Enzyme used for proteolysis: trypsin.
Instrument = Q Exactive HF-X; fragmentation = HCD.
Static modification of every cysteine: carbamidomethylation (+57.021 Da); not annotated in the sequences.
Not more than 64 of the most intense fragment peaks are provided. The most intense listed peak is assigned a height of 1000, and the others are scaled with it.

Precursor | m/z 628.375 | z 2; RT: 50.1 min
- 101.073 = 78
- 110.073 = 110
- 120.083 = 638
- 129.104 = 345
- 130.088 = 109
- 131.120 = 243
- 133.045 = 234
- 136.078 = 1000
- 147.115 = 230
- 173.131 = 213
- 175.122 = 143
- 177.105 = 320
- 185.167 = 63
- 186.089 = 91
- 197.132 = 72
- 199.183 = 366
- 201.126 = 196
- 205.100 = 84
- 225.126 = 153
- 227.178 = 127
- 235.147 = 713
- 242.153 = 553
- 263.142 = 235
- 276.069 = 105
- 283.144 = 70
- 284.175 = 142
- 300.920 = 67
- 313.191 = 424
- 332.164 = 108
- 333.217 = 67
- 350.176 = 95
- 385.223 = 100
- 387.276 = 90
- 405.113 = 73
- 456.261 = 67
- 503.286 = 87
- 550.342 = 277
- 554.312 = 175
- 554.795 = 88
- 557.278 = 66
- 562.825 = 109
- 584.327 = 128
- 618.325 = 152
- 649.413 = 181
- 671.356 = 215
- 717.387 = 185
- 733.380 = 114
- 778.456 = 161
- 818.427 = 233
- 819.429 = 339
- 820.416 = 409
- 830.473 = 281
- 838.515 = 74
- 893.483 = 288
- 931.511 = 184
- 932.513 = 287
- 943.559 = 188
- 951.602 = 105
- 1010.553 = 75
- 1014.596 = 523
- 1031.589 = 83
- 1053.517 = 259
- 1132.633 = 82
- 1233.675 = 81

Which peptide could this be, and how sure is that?
IQAIIVDQLDK
Confidence in the match: 99%
Lower-ranked matches: none found

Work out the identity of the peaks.
y1 147.115
y4 503.286
y6 717.387
y7 830.473
y8 943.559
y9 1014.596
b2 242.153
b3 313.191
y1-H2O 129.104
y1-NH3 130.088
y10-H2O(2+) 562.825
b2-NH3 225.126
imm. Q 101.073
Probable co-eluting peptide: VYSLGQTTVIFSGAATHK (3+, m/z 627.34): b2 263.142, y2 284.175, b3 350.176, y3 385.223, y4 456.261, y6 584.327, y7 671.356, y8 818.427, y9 931.511